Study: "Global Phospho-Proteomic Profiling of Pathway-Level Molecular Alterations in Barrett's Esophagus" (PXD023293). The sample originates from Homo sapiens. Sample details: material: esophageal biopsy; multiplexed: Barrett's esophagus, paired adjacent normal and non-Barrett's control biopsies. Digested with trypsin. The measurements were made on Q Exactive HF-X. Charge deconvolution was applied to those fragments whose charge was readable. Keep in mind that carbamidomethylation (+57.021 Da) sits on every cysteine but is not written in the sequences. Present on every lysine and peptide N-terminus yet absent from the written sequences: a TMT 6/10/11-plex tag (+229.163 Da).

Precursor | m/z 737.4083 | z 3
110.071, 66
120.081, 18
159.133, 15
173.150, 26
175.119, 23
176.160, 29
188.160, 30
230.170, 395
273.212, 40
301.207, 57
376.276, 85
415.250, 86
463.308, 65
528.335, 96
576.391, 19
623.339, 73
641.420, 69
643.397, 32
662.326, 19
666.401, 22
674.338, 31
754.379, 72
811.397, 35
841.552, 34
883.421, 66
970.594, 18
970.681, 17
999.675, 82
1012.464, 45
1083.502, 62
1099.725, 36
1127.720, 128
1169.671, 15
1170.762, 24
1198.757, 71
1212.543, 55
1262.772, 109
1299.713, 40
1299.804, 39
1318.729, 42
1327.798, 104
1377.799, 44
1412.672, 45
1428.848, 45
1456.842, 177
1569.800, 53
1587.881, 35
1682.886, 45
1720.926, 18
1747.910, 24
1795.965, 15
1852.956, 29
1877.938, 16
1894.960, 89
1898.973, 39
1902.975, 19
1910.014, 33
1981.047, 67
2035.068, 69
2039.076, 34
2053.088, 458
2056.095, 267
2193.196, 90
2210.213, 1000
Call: ANLIKEAEEMCSK [high]
Monoisotopic mass: 2209.2055 Da | Precursor mass error: -1.1 ppm | Source protein: N-alpha-acetyltransferase 15, NatA auxiliary subunit (NAA15, Q9BXJ9) | Neutral mass: 2209.203 Da
Identified fragments: 230.170 is cleaved tag, 273.212 is a1, 301.207 is b1, 376.276 is y1, 415.250 is b2, 463.308 is y2, 528.335 is b3, 623.339 is y3, 641.420 is b4, 754.379 is y4, 883.421 is y5, 1012.464 is y6, 1083.502 is y7, 1099.725 is a6, 1127.720 is b6, 1170.762 is a7, 1198.757 is b7, 1212.543 is y8, 1299.804 is a8, 1327.798 is b8, 1428.848 is a9, 1456.842 is b9, 1569.800 is y9, 1587.881 is b10, 1682.886 is y10, 1747.910 is b11, 1795.965 is y11, 1910.014 is y12, 2210.213 is precursor